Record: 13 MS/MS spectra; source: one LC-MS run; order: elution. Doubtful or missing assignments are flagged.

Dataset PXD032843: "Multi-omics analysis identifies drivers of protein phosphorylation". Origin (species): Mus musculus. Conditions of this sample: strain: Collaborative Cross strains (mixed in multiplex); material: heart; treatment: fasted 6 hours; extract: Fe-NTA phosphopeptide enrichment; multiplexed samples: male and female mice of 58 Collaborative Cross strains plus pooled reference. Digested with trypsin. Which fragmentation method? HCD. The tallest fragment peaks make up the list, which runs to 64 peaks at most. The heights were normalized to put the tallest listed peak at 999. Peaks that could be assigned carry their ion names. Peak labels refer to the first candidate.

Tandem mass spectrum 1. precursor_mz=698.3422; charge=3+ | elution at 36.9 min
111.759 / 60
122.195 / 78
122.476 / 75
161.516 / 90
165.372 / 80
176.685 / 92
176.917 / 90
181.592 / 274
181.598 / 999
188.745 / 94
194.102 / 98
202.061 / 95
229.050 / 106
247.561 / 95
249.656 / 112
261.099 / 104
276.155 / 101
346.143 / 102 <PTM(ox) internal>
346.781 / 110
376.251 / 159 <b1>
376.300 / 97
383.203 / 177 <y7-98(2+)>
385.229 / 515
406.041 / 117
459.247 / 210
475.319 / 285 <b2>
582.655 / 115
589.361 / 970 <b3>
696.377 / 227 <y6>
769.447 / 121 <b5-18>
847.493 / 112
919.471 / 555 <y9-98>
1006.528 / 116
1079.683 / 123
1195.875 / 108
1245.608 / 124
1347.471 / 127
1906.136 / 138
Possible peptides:
  (tmtpro)-AVNPTM(ox)AAPGS(ph)PSLSHR: 90%

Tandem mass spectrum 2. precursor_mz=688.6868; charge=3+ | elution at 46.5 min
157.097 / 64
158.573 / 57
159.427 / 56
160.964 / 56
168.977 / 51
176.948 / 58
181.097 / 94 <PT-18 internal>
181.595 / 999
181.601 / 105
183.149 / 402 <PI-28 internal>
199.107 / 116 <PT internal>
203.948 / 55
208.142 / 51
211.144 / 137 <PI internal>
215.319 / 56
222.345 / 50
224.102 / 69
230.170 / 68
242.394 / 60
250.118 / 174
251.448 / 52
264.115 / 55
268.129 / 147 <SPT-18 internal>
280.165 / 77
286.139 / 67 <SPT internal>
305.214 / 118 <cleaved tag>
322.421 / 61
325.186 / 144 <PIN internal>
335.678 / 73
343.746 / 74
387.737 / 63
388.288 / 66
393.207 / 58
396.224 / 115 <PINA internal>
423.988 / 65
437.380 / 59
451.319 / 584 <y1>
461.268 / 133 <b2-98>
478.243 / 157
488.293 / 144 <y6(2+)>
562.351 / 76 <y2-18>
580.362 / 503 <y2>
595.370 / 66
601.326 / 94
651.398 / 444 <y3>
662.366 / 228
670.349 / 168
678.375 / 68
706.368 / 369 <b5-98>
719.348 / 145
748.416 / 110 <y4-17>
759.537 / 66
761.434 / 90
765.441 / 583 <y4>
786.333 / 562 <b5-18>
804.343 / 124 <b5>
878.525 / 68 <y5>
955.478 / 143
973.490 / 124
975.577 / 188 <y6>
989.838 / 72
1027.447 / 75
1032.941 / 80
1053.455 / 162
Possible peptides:
  (tmtpro)-SS(ph)TGSPTSPINAEK(tmtpro): 60%
  (tmtpro)-SST(ph)GSPTSPINAEK(tmtpro): 15%
  (tmtpro)-S(ph)STGSPTSPINAEK(tmtpro): 15%
  (tmtpro)-SSTGS(ph)PTSPINAEK(tmtpro): 5%

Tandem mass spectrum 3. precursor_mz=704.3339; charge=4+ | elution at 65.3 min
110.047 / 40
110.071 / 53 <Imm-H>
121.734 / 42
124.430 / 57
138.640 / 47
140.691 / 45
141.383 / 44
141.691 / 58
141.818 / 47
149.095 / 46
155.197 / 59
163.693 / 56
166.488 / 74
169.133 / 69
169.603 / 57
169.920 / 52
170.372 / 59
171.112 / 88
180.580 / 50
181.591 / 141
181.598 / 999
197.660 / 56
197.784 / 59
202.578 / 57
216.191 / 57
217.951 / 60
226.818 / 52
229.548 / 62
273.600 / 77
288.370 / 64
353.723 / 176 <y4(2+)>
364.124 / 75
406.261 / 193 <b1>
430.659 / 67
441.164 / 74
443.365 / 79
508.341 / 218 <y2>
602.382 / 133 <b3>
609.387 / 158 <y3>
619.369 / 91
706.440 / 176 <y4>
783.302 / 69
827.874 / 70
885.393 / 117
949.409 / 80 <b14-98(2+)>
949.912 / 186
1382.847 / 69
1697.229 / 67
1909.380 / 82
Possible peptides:
  (tmtpro)-TPVDES(ph)DDEIEHDEIPTGK(tmtpro): 90%

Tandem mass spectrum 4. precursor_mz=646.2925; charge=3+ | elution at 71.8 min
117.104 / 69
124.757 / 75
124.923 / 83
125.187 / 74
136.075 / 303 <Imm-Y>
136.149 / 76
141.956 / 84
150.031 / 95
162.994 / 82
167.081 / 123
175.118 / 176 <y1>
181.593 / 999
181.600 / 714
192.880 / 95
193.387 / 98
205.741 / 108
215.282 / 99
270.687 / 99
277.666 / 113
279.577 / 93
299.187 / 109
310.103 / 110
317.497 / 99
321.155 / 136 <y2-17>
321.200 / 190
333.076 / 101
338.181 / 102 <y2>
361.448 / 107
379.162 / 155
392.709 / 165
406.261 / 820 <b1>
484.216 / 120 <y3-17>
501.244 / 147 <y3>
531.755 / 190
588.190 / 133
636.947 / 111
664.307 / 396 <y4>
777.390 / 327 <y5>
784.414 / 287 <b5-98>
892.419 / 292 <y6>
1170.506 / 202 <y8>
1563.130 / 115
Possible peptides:
  (tmtpro)-TPS(ph)PDYDLYYYR: 98%

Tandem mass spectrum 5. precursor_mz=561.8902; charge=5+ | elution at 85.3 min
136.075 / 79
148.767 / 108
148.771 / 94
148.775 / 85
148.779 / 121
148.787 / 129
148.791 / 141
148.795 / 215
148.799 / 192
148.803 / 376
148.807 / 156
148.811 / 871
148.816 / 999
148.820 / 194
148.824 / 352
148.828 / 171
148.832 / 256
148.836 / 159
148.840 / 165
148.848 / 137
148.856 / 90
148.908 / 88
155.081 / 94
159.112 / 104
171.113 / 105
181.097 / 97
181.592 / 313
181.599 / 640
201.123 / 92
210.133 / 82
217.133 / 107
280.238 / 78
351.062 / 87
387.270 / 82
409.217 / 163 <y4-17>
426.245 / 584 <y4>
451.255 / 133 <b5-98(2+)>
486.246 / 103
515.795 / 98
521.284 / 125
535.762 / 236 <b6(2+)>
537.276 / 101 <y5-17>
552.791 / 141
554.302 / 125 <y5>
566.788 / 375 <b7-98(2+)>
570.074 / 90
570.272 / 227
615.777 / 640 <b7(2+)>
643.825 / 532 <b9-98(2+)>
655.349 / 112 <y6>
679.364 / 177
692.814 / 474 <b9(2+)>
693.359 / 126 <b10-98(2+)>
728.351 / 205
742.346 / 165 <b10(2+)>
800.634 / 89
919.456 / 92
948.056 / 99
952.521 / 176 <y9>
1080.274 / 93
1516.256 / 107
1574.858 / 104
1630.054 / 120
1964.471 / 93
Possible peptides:
  (tmtpro)-RLS(ph)EEAC(cam)PGVLSVAPTVTQPPGR: 90%

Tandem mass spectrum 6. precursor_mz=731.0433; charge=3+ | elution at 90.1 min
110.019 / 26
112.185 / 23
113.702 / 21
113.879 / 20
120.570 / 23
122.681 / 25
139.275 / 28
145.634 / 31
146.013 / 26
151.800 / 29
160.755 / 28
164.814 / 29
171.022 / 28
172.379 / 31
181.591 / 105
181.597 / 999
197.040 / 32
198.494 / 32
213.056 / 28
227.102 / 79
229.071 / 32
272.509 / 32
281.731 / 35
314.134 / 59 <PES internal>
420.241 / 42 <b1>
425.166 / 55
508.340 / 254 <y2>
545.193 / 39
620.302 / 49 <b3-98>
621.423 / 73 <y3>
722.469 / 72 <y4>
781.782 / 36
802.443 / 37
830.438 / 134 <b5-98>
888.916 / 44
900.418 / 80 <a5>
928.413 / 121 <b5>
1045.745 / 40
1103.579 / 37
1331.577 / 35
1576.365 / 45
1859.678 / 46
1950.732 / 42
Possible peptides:
  (tmtpro)-DMS(ph)PLPESEVTLGK(tmtpro): 90%

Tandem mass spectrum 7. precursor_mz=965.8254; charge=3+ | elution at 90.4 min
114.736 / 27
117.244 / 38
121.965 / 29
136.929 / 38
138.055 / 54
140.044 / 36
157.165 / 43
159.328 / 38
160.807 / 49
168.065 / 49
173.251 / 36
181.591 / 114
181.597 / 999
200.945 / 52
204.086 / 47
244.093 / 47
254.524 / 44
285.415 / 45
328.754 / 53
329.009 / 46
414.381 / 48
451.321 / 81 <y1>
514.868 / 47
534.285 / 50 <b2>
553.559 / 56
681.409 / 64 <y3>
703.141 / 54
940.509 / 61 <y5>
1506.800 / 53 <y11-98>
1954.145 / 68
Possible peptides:
  (tmtpro)-DNVSLSQTAASSS(ph)PILC(cam)VTEK(tmtpro): 45%
  (tmtpro)-DNVS(ph)LSQTAASSSPILC(cam)VTEK(tmtpro): 10%
  (tmtpro)-DNVSLSQTAASS(ph)SPILC(cam)VTEK(tmtpro): 10%
  (tmtpro)-DNVSLSQTAAS(ph)SSPILC(cam)VTEK(tmtpro): 10%
  another sequence or form: 25%

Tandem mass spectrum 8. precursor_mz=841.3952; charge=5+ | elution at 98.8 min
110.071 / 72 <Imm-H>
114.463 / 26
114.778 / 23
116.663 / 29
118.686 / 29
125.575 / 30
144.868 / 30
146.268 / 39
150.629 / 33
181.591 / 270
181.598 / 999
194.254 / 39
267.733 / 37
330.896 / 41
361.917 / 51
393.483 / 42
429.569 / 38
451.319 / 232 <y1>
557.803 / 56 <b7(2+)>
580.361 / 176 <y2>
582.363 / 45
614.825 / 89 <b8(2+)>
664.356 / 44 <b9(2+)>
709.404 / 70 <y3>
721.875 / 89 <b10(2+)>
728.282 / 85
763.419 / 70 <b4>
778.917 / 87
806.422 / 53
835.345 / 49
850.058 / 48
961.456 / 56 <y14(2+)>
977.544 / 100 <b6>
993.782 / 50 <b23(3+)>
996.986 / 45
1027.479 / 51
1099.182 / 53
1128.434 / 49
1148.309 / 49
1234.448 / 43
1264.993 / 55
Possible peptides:
  (tmtpro)-SLEETLHNVDLSS(ph)DDELPRDEEALEDSAEEK(tmtpro): 35%
  (tmtpro)-SLEETLHNVDLS(ph)SDDELPRDEEALEDSAEEK(tmtpro): 30%
  (tmtpro)-SLEETLHNVDLSSDDELPRDEEALEDS(ph)AEEK(tmtpro): 25%

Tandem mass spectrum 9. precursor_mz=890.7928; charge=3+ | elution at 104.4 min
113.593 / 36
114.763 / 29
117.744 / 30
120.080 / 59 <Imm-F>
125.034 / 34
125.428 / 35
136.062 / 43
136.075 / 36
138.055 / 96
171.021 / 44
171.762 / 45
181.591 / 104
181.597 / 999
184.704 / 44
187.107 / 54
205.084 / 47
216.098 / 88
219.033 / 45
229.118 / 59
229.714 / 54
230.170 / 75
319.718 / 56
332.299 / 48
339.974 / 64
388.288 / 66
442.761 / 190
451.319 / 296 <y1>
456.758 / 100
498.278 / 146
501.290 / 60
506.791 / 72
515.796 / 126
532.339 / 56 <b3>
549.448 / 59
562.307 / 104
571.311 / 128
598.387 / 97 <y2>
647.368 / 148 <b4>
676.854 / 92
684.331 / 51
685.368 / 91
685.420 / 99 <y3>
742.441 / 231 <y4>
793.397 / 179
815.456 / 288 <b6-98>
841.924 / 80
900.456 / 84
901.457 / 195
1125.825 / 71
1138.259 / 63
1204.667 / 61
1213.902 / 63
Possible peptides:
  (tmtpro)-LGGDVS(ph)PTQIDVSQFGSFK(tmtpro): 90%

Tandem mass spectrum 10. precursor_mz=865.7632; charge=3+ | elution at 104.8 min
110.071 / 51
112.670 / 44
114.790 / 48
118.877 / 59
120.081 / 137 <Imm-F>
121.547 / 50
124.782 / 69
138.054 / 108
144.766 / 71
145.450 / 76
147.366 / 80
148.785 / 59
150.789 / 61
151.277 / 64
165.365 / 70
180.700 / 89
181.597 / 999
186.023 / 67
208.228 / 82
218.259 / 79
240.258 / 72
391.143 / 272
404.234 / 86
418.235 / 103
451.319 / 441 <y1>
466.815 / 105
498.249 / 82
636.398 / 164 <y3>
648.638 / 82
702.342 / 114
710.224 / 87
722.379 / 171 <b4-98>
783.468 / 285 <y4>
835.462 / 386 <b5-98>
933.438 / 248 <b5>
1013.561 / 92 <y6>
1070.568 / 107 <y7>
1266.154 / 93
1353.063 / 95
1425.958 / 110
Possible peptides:
  (tmtpro)-YAS(ph)NIC(cam)FTALGTEFGQK(tmtpro): 90%

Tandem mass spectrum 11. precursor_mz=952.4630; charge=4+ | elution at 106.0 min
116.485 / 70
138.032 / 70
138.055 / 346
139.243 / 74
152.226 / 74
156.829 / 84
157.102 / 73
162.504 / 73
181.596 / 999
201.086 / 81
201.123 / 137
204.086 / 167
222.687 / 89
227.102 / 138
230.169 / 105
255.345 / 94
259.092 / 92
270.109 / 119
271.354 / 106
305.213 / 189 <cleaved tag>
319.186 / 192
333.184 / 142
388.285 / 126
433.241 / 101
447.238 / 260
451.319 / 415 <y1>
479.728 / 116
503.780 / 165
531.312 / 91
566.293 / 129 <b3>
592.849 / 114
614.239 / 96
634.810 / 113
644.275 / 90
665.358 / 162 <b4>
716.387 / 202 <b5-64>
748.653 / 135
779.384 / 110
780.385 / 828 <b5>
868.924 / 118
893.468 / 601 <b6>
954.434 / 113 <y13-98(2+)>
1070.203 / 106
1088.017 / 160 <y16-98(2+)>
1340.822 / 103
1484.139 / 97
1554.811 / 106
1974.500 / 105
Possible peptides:
  (tmtpro)-GM(ox)GVDIISGSLALGPIHEFHSDEFS(ph)ETEK(tmtpro): 40%
  (tmtpro)-GM(ox)GVDIISGSLALGPIHEFHS(ph)DEFSETEK(tmtpro): 25%
  (tmtpro)-GM(ox)GVDIISGSLALGPIHEFHSDEFSET(ph)EK(tmtpro): 25%
  another sequence or form: 10%

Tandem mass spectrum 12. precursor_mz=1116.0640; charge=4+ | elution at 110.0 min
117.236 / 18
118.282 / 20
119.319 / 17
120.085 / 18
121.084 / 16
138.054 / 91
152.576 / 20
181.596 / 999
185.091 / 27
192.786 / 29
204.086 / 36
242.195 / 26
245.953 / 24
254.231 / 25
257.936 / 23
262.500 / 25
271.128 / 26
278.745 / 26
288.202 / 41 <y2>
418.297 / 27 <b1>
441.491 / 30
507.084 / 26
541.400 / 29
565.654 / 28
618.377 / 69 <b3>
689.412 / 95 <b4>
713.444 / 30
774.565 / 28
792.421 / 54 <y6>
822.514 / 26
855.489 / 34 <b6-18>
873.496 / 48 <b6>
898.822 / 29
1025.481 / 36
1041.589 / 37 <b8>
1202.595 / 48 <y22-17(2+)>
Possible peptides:
  (tmtpro)-LAEAPSPAPTPS(ph)PTPLEDFGLQTSASPGRLSPDFVEELR: 15%
  (tmtpro)-LAEAPSPAPTPSPTPLEDFGLQTSASPGRLS(ph)PDFVEELR: 15%
  (tmtpro)-LAEAPSPAPTPSPTPLEDFGLQTSAS(ph)PGRLSPDFVEELR: 10%
  (tmtpro)-LAEAPSPAPT(ph)PSPTPLEDFGLQTSASPGRLSPDFVEELR: 10%
  another sequence or form: 50%

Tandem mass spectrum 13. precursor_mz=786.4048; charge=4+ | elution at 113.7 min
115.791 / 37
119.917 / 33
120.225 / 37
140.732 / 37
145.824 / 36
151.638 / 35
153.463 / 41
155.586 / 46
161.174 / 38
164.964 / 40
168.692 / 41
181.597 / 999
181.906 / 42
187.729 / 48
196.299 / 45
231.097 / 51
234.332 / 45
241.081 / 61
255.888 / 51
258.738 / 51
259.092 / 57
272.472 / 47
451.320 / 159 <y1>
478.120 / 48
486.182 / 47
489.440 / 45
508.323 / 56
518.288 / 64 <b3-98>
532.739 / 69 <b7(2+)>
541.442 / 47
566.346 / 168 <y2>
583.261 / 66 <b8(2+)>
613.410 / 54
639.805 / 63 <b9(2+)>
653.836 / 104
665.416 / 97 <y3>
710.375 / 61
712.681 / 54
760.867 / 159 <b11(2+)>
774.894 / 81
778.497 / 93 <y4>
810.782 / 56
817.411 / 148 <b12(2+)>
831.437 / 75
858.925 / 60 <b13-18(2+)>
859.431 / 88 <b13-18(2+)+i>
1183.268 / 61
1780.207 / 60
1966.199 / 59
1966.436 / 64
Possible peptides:
  (tmtpro)-GSS(ph)PDVHTLLEITEESDAVLVDK(tmtpro): 80%
  (tmtpro)-GS(ph)SPDVHTLLEITEESDAVLVDK(tmtpro): 15%